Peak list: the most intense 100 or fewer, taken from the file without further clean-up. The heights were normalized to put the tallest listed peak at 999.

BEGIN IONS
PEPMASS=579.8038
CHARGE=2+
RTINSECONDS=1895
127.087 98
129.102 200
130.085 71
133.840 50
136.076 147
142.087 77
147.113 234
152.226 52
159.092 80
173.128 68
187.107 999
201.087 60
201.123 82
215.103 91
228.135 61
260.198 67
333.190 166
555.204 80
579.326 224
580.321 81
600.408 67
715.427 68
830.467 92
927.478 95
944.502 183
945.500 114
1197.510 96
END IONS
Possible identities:
- DVNDDINILK: confident
Calculated mass: 1157.5928 Da; Mass error: +0.2 ppm; Backbone bonds with an ion: 6 of 9; Neutral mass: 1157.593 Da; Order not shown by the fragments: D1-V2, I6-I8
Fragment assignments: 147.113: y1; 260.198: y2; 600.408: y5; 715.427: y6; 830.467: y7; 944.502: y8; 215.103: b2; 129.102: y1-H2O; 130.085: y1-NH3; 927.478: y8-NH3; 187.107: a2; 228.135: int(IN); 945.500: y8 M+1

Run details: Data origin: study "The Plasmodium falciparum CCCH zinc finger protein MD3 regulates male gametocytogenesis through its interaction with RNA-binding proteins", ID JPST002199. The study asks how the CCCH zinc finger protein MD3 controls male gametocyte development in Plasmodium falciparum. Proximity labelling (BioID) of MD3 in gametocytes, followed by mass spectrometry of the biotinylated proteins, was used to map its interaction network. The sample: organism: Plasmodium falciparum. The peptides result from digestion with trypsin. Peptide fragmentation: HCD.